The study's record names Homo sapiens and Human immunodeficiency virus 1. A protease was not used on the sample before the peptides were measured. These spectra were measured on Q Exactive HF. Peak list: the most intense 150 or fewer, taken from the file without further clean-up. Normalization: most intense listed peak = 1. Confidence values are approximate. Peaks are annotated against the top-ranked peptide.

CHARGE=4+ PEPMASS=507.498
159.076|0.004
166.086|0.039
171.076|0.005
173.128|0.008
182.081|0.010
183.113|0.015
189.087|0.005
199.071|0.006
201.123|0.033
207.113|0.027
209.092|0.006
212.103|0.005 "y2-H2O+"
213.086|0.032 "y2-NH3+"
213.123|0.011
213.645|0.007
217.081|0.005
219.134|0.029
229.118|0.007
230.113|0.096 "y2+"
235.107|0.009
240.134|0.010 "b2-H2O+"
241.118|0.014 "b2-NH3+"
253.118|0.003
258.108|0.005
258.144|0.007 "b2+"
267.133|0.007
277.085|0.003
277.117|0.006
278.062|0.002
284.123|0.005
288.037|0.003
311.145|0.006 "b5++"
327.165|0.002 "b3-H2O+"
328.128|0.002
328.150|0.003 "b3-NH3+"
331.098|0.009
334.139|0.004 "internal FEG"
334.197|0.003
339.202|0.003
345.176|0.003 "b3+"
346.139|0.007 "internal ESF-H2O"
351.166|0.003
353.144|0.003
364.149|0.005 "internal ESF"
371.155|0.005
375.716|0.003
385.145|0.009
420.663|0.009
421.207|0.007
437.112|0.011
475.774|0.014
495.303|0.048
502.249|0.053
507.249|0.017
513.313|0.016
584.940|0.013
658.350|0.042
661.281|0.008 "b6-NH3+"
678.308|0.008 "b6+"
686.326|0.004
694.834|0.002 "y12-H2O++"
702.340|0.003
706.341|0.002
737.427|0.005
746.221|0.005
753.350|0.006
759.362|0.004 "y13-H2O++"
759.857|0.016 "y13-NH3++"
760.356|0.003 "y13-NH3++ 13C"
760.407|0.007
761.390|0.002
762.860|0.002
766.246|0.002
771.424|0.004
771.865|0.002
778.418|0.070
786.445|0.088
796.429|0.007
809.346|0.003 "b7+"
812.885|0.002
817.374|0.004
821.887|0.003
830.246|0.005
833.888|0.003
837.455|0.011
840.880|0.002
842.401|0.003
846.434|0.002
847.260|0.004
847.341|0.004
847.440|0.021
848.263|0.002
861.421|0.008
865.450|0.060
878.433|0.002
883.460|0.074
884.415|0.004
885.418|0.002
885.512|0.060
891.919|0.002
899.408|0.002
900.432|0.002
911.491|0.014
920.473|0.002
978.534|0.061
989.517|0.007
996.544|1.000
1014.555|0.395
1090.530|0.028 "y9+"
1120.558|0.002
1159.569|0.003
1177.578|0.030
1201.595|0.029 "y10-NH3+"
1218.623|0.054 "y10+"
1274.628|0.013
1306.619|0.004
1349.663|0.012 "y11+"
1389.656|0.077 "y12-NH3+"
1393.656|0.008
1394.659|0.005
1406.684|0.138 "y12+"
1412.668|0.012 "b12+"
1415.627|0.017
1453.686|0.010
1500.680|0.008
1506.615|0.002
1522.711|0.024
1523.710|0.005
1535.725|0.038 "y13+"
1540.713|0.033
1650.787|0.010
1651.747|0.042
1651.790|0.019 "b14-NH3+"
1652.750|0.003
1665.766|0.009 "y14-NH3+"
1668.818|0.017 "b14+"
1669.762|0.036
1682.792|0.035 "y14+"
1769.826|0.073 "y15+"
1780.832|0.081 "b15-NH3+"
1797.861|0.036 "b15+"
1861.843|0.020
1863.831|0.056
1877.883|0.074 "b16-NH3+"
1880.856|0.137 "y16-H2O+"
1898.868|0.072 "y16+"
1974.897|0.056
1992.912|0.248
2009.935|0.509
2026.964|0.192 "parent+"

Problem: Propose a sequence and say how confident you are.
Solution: KESFEGMKMRSTKQEPN
Certainty: very high
Runners-up: none

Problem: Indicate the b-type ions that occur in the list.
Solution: b2, b3, b5, b6, b7, b12, b14 and b15.

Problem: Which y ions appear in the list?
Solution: y2, y9, y10, y11, y12, y13, y14, y15 and y16.

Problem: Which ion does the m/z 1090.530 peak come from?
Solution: The ion y9+ gives the peak at m/z 1090.530; it corresponds to the last 9 residues (MRSTKQEPN), charge 1+.